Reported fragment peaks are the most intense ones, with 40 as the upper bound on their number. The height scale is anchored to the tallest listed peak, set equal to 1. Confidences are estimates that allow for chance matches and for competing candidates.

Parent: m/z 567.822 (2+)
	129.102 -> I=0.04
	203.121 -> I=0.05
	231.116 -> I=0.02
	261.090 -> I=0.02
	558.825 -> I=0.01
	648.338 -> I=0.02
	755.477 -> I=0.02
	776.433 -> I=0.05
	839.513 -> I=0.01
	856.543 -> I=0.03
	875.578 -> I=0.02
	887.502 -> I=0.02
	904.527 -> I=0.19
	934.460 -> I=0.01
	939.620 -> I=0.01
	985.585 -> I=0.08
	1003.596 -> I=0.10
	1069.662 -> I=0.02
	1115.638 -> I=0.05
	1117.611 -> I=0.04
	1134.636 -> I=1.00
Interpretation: MVKKKLQEM - almost certain, 99%
Molecular formula: C49H91N13O13S2 | Theoretical neutral mass: 1133.6301 Da | Explained intensity: 87% | Protein: Abnormal spindle-like microcephaly-associated protein (ASPM, Q8IZT6) | Organism: Homo sapiens | Measured neutral mass: 1133.629 Da
Fragment ions:
mz,ion
203.121,a2
231.116,b2
261.090,y2-H2O
648.338,y5
776.433,y6
839.513,b7-NH3
856.543,b7
887.502,y7-NH3
904.527,y7
985.585,b8
1003.596,y8
1134.636,precursor

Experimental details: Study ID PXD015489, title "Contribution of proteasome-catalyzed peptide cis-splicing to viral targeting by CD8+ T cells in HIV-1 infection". organism=Homo sapiens. Recorded for this sample: strain: C8166; material: T cell line cells; treatment: uninfected; extract: HLA class I-bound peptides (W6/32 immunoprecipitation). Note that the peptides were measured with no protease digestion. Mass spectrometer: Orbitrap Fusion Lumos.